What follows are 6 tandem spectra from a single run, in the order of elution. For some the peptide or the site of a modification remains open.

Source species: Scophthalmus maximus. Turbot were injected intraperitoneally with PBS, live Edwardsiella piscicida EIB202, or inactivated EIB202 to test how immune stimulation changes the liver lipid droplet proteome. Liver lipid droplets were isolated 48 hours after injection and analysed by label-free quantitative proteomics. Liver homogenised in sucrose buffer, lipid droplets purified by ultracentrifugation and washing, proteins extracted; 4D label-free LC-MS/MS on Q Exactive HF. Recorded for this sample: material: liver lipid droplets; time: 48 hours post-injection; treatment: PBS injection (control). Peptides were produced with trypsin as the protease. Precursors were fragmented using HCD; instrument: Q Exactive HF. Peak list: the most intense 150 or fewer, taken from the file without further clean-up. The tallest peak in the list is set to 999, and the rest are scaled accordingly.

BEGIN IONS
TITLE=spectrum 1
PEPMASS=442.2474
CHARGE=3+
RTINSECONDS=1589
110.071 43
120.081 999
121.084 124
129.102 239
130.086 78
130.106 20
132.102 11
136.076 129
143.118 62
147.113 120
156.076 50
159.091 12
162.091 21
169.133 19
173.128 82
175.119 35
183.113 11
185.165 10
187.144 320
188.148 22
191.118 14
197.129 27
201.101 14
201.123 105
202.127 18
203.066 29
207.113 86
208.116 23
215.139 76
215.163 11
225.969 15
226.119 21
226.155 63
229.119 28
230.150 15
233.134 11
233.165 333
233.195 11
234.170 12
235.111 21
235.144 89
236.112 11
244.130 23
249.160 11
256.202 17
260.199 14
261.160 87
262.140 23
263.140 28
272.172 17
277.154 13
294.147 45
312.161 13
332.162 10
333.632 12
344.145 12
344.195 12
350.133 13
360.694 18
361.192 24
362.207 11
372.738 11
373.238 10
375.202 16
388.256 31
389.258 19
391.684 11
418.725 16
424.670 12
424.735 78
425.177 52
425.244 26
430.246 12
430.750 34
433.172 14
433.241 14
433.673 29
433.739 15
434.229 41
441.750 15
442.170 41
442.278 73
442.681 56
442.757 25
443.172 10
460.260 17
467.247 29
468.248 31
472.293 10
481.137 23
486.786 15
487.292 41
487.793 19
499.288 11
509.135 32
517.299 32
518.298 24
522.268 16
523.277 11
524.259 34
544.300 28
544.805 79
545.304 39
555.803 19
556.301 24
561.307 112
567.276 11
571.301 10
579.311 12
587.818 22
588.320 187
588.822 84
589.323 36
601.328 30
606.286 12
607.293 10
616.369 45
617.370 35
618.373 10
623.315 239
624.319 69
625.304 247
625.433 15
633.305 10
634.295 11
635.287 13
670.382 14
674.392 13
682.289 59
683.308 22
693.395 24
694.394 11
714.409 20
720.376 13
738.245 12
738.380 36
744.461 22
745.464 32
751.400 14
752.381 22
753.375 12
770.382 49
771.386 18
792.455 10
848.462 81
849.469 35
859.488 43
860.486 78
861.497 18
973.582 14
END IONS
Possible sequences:
- TLYVPKPEIQH (weak, 45%)
Peak identities:
H immonium	110.071
Y immonium	136.076
y(1)	156.076
a(2)	187.144
a(2) isotope	188.148
b(2)-H2O	197.129
b(2)	215.139
y(5)++	312.161
y(7)++	424.735
y(9)++	555.803
y(9)++ isotope	556.301
y(5)-NH3	606.286
y(5)	623.315
y(5) isotope	624.319
y(7)	848.462
y(7) isotope	849.469

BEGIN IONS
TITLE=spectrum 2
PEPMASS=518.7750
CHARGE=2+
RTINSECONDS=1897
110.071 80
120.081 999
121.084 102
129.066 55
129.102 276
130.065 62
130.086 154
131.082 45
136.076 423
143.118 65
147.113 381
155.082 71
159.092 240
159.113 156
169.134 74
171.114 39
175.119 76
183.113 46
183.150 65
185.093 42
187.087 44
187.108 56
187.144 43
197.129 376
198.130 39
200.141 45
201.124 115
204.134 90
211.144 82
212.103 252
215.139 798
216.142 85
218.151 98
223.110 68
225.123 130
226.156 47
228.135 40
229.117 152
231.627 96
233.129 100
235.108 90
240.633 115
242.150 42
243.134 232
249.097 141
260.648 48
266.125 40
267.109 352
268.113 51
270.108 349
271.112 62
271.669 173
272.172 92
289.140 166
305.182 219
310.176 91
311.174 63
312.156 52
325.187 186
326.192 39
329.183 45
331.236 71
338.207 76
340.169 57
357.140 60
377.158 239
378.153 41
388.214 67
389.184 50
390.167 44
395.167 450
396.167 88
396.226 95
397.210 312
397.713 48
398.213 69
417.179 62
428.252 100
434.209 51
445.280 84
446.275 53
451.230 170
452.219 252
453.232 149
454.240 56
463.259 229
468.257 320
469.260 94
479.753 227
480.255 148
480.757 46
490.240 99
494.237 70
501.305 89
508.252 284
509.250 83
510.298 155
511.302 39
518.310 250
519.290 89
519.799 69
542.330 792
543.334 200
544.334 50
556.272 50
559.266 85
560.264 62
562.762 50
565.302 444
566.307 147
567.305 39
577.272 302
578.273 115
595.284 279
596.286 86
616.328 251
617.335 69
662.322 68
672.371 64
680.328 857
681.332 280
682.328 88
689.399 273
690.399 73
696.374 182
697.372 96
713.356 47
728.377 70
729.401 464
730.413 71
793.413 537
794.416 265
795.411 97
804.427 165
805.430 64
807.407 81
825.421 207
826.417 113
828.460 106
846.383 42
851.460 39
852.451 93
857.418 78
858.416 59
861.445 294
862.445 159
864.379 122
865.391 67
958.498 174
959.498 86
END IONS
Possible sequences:
- ELLDLM(ox)TGK selected as M+1 (very strong, 99%)
Monoisotopic mass: 1034.5318 Da | Stretches of unproven order: E1-L2
Peak identities:
y(1)-H2O	129.102
y(1)-NH3	130.086
y(1)	147.113
y(2)-NH3	187.108
y(2)	204.134
a(2)	215.139
a(2) isotope	216.142
b(2)-H2O	225.123
b(2)	243.134
y(3)	305.182
b(3)-H2O	338.207
y(7)++	397.210
y(7)++ isotope	397.713
y(4)-H2O	434.209
y(4)	452.219
b(4)-H2O	453.232
b(4)-H2O isotope	454.240
y(5)-CH4SO	501.305
y(5)	565.302
y(5) isotope	566.307
y(5) 2nd isotope	567.305
y(6)-CH4SO	616.328
y(6)-CH4SO isotope	617.335
y(6)-H2O	662.322
y(6)	680.328
y(6) isotope	681.332
b(6)-H2O	713.356
y(7)	793.413
y(7) isotope	794.416

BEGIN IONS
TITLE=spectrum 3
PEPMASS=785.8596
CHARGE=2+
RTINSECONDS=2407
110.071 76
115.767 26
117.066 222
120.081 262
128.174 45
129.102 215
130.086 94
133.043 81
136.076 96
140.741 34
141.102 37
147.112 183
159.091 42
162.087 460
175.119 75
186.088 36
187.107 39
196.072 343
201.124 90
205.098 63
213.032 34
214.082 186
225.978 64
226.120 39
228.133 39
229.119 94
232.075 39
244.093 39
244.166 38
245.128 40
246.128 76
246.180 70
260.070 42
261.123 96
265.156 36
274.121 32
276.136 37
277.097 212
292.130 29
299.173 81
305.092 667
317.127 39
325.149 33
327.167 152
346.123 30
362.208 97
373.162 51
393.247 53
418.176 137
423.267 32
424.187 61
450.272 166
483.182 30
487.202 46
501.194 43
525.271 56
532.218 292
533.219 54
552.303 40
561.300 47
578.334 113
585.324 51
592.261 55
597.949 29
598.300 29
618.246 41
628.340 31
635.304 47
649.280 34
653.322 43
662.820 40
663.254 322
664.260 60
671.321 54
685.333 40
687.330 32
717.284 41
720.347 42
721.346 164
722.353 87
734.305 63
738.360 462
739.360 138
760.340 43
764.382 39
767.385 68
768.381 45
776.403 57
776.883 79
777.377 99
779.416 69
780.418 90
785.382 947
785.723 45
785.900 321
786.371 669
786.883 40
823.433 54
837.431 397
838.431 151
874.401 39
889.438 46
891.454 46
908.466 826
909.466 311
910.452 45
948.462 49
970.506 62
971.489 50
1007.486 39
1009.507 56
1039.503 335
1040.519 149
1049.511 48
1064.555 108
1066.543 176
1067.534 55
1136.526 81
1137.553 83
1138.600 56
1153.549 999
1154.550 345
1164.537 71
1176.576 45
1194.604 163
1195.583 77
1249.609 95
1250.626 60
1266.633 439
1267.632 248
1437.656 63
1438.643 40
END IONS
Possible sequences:
- (cam)-SC(cam)INMAVC(cam)QGFVK (strong, 85%)
Monoisotopic mass: 1569.7102 Da | Stretches of unproven order: S1-C2
Peak identities:
a(1)	117.066
F immonium	120.081
y(1)-H2O	129.102
y(1)-NH3	130.086
C(cam) immonium	133.043
y(1)	147.112
internal QG	186.088
internal GF	205.098
internal IN	228.133
internal C(cam)I-CO	246.128
y(2)	246.180
internal C(cam)I	274.121
a(2)	277.097
b(2)	305.092
internal NMA	317.127
y(3)	393.247
b(3)	418.176
y(4)	450.272
b(4)	532.218
b(4) isotope	533.219
y(5)-NH3	561.300
y(5)	578.334
b(5)	663.254
b(5) isotope	664.260
y(6)-NH3	721.346
y(6)-NH3 isotope	722.353
b(6)	734.305
y(6)	738.360
y(6) isotope	739.360
y(7)	837.431
y(7) isotope	838.431
y(8)-NH3	891.454
y(8)	908.466
y(8) isotope	909.466
y(9)	1039.503
y(10)-NH3	1136.526
y(10)	1153.549
y(10) isotope	1154.550
y(11)-NH3	1249.609
y(11)	1266.633
y(11) isotope	1267.632

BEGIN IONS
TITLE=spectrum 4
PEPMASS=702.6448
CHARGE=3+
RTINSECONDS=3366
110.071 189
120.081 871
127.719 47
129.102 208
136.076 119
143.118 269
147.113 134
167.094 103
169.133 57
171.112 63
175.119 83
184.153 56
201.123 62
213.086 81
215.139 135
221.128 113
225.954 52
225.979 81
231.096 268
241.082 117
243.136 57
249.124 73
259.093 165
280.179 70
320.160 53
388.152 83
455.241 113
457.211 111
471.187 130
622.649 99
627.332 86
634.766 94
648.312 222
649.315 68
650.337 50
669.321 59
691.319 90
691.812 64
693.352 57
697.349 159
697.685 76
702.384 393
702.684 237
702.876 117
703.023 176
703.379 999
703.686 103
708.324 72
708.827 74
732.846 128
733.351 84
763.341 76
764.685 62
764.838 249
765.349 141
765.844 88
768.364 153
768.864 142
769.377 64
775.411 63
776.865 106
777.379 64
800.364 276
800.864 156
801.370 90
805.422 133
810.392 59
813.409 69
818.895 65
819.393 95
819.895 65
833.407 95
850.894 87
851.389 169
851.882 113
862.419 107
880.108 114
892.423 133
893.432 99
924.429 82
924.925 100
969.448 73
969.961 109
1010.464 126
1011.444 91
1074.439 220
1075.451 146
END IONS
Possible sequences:
- EEFTAFLH(cam)PEEFDYM(ox)K (moderate, 75%)
Peak identities:
H immonium	110.071
F immonium	120.081
y(1)-H2O	129.102
Y immonium	136.076
y(1)	147.113
a(2)	231.096
b(2)-H2O	241.082
b(2)	259.093
internal FTA	320.160
b(3)-H2O	388.152
internal FLH(cam)	455.241
y(3)	457.211
y(9)++	634.766
y(10)++	691.319
y(11)-CH4SO++	732.846
y(11)-CH4SO++ isotope	733.351
y(11)++	764.838
y(12)-CH4SO++	768.364
y(12)-CH4SO++ isotope	768.864
y(12)++	800.364
y(12)++ isotope	800.864
y(12)++ 2nd isotope	801.370
y(13)++	850.894
y(13)++ isotope	851.389
y(14)-CH4SO++	892.423
y(14)++	924.429
y(14)++ isotope	924.925
y(8)	1074.439
y(8) isotope	1075.451

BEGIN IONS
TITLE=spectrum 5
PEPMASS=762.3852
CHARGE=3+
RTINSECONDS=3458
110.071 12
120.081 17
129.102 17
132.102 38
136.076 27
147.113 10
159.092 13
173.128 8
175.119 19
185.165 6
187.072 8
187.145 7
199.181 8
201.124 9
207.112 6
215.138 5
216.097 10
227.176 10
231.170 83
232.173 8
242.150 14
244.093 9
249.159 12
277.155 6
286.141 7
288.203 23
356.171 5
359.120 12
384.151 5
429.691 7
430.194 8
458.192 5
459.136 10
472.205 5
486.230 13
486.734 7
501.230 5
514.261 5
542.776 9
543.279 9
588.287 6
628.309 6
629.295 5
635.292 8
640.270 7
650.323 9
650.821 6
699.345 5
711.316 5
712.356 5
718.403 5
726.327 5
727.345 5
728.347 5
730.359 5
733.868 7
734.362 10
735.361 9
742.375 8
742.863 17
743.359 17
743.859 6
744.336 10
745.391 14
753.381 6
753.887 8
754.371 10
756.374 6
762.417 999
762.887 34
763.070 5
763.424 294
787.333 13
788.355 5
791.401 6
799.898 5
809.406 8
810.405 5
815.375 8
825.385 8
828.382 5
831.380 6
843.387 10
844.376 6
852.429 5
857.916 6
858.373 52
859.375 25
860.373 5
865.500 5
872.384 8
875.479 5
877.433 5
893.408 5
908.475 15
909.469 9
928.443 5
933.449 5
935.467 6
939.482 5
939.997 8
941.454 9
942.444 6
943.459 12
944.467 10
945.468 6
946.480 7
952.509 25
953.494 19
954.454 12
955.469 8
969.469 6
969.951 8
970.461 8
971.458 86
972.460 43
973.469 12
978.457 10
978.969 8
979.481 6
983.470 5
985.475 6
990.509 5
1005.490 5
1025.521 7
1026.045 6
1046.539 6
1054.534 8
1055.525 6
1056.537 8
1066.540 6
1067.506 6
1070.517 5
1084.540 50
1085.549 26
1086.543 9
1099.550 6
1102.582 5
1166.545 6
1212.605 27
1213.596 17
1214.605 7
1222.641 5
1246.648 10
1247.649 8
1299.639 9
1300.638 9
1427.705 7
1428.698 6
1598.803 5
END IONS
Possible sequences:
- FAHTNSEALLQSQGIDGEGVVL (very strong, 99%)
Monoisotopic mass: 2284.1335 Da | Stretches of unproven order: F1-H3, T4-E7, I15-G19
Peak identities:
H immonium	110.071
F immonium	120.081
y(1)	132.102
internal GE	187.072
internal LL-CO	199.181
internal TN	216.097
internal LL	227.176
y(2)	231.170
y(2) isotope	232.173
internal LQ	242.150
internal GEG	244.093
internal GID	286.141
b(3)	356.171
internal DGEG	359.120
b(8)++	429.691
b(8)++ isotope	430.194
b(9)++	486.230
b(9)++ isotope	486.734
b(10)++	542.776
b(10)++ isotope	543.279
b(12)++	650.323
b(12)++ isotope	650.821
b(14)++	742.863
b(14)++ isotope	743.359
b(14)++ 2nd isotope	743.859
parent-H2O+++	756.374
b(7)	787.333
b(8)	858.373
b(8) isotope	859.375
b(8) 2nd isotope	860.373
a(9)	943.459
a(9) isotope	944.467
a(9) 2nd isotope	945.468
b(19)-NH3++	969.951
b(9)	971.458
b(9) isotope	972.460
b(9) 2nd isotope	973.469
b(19)++	978.457
y(20)-NH3++	1025.521
b(10)-H2O	1066.540
b(10)-NH3	1067.506
b(10)	1084.540
b(10) isotope	1085.549
b(11)	1212.605
b(12)	1299.639
b(12) isotope	1300.638
b(13)	1427.705
b(13) isotope	1428.698

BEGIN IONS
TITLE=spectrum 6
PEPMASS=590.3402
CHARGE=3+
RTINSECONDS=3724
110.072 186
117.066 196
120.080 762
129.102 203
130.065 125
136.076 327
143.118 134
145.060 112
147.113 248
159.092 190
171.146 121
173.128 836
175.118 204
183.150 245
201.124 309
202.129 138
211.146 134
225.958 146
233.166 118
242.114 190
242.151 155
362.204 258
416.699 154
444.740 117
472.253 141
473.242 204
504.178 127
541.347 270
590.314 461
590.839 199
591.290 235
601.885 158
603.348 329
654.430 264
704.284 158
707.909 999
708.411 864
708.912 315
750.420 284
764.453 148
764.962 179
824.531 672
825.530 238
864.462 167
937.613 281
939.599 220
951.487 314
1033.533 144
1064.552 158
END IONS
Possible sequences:
- (cam)-SPLPDAGHLGILGPVLR (moderate, 70%)
Peak identities:
H immonium	110.072
a(1)	117.066
b(1)	145.060
y(1)	175.118
b(2)	242.114
b(8)++	416.699
b(9)++	473.242
y(5)	541.347
internal PDAGHL	591.290
y(6)	654.430
y(14)++	707.909
y(14)++ isotope	708.411
y(14)++ 2nd isotope	708.912
y(15)++	764.453
y(8)	824.531
y(8) isotope	825.530
y(9)	937.613